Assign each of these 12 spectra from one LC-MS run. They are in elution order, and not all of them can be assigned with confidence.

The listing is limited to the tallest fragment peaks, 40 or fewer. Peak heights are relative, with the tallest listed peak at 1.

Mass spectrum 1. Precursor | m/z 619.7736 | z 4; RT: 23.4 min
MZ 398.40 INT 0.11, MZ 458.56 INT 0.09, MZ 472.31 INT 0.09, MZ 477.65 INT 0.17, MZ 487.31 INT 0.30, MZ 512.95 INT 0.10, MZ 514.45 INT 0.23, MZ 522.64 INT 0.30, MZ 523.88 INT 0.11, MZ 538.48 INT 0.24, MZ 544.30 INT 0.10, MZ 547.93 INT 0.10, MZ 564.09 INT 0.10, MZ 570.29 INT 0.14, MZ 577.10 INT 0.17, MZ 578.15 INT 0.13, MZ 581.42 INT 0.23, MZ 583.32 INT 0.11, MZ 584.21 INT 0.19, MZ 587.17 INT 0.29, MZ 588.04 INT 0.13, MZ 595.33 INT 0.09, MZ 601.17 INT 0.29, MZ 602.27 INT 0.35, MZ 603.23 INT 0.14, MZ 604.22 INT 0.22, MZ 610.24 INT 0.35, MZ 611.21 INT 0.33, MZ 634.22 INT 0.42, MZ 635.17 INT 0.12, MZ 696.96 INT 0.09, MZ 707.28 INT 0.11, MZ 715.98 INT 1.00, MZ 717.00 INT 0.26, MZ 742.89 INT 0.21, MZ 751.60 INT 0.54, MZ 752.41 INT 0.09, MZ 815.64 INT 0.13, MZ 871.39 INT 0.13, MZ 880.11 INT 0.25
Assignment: KQMQAEQEAYNEDDEHPGAQR as its M+2 isotope
Certainty: very likely
What each peak is: y12++ = 715.98, y13++ = 751.60, y11++ = 634.22, b8++ = 487.31, b5 or y15+++ = 587.17, y15++ = 880.11, b10++ = 604.22, b5-NH3 = 570.29, y9++ = 512.95

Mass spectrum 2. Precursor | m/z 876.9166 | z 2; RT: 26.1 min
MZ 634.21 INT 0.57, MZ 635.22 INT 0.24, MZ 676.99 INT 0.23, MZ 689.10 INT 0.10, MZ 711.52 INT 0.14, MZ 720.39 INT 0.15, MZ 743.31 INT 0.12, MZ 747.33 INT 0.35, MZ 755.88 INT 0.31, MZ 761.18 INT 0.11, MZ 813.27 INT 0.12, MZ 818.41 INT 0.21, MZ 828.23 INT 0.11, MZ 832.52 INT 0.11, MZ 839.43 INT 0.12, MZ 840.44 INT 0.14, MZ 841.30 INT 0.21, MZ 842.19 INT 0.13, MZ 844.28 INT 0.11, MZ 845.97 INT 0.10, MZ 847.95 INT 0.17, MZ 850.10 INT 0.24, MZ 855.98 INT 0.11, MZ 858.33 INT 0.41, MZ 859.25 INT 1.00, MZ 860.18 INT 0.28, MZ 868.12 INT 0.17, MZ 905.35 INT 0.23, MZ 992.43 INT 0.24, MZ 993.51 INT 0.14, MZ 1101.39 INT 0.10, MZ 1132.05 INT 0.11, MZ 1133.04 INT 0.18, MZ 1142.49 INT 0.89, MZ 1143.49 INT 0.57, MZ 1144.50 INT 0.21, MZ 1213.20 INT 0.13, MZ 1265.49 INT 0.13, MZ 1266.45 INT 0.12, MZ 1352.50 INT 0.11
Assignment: ELASSN[Deamidated]GTSSAINQSSAK
Certainty: very likely
What each peak is: y6 = 634.21, y7 = 747.33, y16++ = 755.88, y10 = 992.43, y6 iso1 = 635.22, y14++ = 676.99, y9 = 905.35, y8 = 818.41, p-H2O++ = 868.12, y15++ = 720.39, y10 iso1 = 993.51, y13 = 1265.49, b8-H2O = 743.31, y13 iso1 = 1266.45, b8 = 761.18, y14 = 1352.50, b12-H2O = 1101.39

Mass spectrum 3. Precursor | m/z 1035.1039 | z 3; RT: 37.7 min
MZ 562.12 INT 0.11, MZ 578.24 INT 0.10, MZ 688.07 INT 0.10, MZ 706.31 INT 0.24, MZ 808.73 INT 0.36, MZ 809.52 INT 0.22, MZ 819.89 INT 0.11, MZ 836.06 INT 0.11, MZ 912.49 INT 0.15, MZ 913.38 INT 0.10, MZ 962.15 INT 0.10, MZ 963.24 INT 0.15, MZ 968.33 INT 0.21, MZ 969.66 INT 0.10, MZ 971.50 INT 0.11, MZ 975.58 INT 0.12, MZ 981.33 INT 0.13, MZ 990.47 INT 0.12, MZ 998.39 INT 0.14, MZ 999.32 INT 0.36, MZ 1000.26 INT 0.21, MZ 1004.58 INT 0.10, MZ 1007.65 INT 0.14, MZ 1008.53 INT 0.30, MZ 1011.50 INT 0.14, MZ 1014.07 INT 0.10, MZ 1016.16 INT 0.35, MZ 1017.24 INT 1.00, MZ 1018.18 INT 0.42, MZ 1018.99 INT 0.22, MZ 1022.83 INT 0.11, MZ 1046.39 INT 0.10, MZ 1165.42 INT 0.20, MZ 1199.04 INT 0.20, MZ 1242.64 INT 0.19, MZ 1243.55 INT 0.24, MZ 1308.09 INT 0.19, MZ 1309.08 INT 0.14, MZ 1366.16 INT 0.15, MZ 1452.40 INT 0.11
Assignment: EATADMSEDLSEGEKGDTAGDTSVQSDSNR as its M+1 isotope
Certainty: very likely
What each peak is: y6 or b7 = 706.31, y11 = 1165.42, y23++ or b24++ = 1199.04, y24++ = 1242.64, y25++ = 1308.09, y18++ = 912.49, y20-H2O++ = 1011.50, b20++ = 998.39, y5 = 578.24, b21-H2O++ or b10-NH3 = 1046.39, b19++ = 969.66

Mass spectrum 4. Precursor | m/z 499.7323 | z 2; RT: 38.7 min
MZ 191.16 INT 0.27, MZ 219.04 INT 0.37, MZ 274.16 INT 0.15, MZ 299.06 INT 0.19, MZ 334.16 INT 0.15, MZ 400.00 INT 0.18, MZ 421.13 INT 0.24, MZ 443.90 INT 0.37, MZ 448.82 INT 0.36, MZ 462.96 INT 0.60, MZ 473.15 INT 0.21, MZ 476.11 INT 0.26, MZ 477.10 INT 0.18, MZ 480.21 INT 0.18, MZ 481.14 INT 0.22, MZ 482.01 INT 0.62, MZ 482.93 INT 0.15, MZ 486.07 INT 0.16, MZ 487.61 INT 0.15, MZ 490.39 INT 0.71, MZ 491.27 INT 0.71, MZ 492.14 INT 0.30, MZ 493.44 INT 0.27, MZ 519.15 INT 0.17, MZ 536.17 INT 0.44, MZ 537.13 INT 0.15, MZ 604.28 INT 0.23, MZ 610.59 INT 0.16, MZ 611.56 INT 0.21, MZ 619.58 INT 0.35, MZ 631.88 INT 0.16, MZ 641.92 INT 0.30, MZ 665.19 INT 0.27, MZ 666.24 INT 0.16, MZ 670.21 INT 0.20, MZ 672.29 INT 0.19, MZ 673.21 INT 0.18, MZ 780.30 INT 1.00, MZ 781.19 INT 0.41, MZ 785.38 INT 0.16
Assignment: FADEN[Deamidated]FVR
Certainty: near certain
What each peak is: y6 = 780.30, p-H2O++ = 490.39, b4 = 462.96, y4 = 536.17, y6 iso1 = 781.19, b2 = 219.04, a2 = 191.16, y5 = 665.19, y3 = 421.13, y4-NH3 = 519.15, b3 = 334.16, y2 = 274.16, y4 iso1 = 537.13

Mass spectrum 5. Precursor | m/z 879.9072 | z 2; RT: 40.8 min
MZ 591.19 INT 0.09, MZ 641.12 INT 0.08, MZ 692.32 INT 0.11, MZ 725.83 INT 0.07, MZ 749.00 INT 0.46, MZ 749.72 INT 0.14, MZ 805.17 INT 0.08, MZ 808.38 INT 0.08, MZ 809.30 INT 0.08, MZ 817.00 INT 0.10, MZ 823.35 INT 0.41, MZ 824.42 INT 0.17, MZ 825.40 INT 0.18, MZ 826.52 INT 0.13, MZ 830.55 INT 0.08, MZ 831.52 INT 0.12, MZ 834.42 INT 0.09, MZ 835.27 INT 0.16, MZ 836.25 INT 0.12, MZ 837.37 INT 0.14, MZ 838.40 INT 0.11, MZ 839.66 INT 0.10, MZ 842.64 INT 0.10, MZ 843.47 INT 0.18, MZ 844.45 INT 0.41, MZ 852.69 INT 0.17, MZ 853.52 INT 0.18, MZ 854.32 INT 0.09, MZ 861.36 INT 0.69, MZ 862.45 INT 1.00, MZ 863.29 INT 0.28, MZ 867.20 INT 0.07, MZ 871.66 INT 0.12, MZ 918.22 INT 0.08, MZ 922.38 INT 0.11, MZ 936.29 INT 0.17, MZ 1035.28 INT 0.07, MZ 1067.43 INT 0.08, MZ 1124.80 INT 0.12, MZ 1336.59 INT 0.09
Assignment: VYC[Carbamidomethyl]N[Deamidated]GELVMTTGGTQK
Certainty: very likely
What each peak is: y14++ = 749.00, y8 = 823.35, y8 iso1 = 824.42, b8 = 936.29, b7 = 837.37, y7 = 692.32, y9 = 922.38, y6 = 591.19, y13 = 1336.59, b9 = 1067.43, y15++ = 830.55, b8-H2O = 918.22

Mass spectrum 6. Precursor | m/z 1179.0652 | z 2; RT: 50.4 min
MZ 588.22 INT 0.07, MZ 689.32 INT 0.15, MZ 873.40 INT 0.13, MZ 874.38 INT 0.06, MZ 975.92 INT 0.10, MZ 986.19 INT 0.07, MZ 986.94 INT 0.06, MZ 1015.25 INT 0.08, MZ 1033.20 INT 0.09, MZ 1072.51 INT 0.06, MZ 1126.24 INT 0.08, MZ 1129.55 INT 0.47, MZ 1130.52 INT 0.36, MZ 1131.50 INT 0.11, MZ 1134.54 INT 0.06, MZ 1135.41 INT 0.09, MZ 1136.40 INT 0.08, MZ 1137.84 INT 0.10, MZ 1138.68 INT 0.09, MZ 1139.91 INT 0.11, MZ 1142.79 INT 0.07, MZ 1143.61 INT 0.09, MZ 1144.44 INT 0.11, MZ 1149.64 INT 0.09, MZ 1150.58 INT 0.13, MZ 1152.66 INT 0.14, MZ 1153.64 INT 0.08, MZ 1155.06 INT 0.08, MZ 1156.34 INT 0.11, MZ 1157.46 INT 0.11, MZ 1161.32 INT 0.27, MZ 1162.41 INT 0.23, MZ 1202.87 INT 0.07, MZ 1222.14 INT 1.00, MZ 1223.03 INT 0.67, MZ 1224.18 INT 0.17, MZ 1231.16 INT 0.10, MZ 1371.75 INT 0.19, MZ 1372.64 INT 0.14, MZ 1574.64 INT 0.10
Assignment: YEDNFDSN[Deamidated]SNVVVAITPTDKK
Certainty: toss-up
Next best: YEDNFDSNSN[Deamidated]VVVAITPTDKK (long shot); YEDN[Deamidated]FDSNSNVVVAITPTDKK (long shot)
What each peak is (best match): y13 = 1371.75, y6 = 689.32, y11-H2O = 1152.66, y13 iso1 = 1372.64, y8 = 873.40, y18++ = 975.92, y19++ = 1033.20, y5 = 588.22, b8 = 986.19, y8 iso1 = 874.38

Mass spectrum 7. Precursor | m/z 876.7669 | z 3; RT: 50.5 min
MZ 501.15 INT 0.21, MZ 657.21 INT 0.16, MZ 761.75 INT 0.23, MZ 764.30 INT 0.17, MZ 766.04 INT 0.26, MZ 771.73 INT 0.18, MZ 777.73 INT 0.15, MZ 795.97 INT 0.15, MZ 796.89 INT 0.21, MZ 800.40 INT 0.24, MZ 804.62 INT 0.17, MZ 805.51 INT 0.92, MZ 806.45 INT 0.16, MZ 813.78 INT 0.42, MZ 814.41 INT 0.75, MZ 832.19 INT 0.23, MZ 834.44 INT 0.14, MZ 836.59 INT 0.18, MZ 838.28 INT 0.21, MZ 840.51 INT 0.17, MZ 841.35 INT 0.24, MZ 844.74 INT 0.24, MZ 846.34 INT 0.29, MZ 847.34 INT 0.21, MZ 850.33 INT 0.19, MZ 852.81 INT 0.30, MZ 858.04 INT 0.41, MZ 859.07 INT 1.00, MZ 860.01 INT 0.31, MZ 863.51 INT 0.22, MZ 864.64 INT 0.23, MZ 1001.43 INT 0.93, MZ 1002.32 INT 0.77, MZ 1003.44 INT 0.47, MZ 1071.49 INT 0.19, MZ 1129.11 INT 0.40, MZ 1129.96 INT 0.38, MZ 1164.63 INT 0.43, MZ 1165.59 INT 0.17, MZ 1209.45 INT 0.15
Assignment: QKENANEAAQVTENVPESIVEEAK as its M+1 isotope
Certainty: toss-up
What each peak is: y9 = 1001.43, b7 = 814.41, b15++ = 813.78, y15++ = 836.59, b14++ = 764.30

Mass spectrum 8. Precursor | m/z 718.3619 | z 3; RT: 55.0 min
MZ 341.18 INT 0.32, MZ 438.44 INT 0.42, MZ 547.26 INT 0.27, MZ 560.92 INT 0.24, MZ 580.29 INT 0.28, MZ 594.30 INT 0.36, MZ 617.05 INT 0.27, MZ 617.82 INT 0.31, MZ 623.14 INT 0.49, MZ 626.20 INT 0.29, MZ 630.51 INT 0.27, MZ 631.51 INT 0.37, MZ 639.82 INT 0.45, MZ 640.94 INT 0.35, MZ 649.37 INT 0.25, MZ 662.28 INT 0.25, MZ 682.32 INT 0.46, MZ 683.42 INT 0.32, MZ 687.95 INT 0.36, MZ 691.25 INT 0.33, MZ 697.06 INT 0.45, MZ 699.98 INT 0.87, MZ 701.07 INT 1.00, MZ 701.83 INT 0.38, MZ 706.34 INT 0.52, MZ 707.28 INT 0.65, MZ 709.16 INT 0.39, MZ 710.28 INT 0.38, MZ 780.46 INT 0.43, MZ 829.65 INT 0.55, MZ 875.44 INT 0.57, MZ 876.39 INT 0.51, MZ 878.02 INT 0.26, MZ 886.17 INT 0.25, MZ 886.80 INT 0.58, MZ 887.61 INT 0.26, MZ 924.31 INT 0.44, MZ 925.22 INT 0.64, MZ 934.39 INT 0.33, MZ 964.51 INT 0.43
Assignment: ESNKPYGAIC[Carbamidomethyl]ASPALVLEPH
Certainty: very likely
What each peak is: y6 = 707.28, b17++ = 886.80, y8 = 875.44, b12++ = 639.82, b15++ = 780.46, y5 = 594.30, b10++ = 560.92

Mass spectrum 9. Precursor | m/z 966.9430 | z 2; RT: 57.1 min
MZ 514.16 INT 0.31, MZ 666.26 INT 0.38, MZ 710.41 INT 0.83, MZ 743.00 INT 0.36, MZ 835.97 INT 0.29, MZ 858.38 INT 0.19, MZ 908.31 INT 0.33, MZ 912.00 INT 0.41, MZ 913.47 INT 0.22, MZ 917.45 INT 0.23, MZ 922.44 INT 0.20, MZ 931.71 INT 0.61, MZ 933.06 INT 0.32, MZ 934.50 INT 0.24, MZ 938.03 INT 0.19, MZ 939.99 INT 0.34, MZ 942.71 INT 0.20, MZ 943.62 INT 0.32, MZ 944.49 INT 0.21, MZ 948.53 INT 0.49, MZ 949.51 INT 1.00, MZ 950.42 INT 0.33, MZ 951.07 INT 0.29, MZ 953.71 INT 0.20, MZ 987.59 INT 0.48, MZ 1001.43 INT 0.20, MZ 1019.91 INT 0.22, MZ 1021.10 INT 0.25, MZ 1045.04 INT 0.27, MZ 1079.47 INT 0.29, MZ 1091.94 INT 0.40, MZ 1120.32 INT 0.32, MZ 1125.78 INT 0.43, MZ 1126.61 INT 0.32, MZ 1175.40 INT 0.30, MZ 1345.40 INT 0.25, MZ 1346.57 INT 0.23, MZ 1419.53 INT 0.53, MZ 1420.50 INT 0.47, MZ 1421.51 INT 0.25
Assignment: unassigned

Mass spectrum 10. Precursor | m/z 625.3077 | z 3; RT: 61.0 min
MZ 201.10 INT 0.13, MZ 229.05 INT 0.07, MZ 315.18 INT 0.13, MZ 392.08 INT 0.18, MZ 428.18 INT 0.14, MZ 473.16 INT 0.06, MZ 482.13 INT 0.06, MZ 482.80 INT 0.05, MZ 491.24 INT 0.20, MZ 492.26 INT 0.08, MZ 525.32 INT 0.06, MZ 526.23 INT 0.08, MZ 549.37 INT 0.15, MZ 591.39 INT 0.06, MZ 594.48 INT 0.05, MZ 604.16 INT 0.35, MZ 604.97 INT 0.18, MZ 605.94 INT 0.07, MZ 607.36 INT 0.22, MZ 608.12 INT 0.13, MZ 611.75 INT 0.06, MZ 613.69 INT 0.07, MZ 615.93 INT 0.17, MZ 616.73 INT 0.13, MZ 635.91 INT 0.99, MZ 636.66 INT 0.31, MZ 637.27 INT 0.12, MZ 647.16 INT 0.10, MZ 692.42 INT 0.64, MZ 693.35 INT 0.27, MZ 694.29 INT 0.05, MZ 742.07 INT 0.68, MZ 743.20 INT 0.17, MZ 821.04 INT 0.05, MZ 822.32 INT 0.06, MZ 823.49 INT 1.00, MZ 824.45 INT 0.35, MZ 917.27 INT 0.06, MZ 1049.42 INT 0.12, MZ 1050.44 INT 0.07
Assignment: DLYVLGYSDTFN[Deamidated]GRPR
Certainty: likely
What each peak is: y14++ = 823.49, y11++ = 635.91, y13++ = 742.07, y12++ = 692.42, b5 = 604.16, y10++ = 607.36, b4 = 491.24, b3 = 392.08, b5 iso1 = 604.97, y14+++ = 549.37, y3 = 428.18, a2 = 201.10, y9++ = 526.23, b4 iso1 = 492.26, b2 = 229.05, y8++ = 482.13

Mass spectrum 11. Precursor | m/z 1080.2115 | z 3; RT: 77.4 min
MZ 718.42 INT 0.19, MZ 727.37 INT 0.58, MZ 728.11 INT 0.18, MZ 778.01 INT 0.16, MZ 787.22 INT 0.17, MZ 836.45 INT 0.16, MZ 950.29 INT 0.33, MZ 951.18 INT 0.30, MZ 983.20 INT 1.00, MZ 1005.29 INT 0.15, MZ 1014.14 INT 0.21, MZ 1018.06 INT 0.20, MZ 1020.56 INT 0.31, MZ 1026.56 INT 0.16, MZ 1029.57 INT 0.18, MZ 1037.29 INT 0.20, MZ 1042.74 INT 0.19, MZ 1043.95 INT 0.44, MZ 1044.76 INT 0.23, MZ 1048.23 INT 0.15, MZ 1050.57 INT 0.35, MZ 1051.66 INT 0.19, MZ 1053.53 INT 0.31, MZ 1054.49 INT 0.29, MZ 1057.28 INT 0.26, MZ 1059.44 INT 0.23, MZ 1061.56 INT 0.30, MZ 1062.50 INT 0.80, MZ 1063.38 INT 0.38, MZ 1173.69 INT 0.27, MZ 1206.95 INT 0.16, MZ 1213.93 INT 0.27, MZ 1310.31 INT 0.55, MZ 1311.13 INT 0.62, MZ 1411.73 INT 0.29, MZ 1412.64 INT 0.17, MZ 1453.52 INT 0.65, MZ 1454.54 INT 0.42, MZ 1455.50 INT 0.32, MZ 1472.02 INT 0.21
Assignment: LLSSPLTMASHGDVIYVPSYDSVSSLFHSK as its M+1 isotope
Certainty: toss-up
What each peak is: y13 = 1453.52, y13++ = 727.37, b13 = 1310.31, y13 iso1 = 1454.54, y19++ = 1050.57, y6 = 718.42, y7-H2O = 787.22

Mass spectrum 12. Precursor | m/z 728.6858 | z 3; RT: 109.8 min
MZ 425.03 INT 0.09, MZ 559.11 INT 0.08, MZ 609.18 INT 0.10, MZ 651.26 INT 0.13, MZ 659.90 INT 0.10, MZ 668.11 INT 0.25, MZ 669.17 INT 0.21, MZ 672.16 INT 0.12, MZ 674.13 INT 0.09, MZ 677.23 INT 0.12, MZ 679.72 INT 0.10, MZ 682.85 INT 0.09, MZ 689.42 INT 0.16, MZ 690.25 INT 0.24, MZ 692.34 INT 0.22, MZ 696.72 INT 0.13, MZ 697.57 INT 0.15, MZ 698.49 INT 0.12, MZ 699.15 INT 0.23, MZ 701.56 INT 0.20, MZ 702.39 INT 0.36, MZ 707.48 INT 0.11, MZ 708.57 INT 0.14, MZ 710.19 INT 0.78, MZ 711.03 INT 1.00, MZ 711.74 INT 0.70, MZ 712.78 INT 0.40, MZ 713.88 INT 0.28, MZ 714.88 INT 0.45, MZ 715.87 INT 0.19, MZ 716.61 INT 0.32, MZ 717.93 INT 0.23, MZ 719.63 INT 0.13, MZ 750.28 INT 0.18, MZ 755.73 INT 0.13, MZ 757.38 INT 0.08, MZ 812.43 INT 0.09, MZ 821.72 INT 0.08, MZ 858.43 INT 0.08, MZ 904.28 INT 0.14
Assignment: QDDGPYPTELMDFLIAMVK as its M+1 isotope
Certainty: toss-up
Next best: Q[Deamidated]DDGPYPTELMDFLIAMVK (long shot)
What each peak is (best match): none made

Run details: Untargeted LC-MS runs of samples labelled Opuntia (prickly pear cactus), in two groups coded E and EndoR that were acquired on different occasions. Enzymatic digestion was performed using trypsin. How were the ions fragmented? By CID. Fragment masses are of low resolution, good to about 0.5 m/z.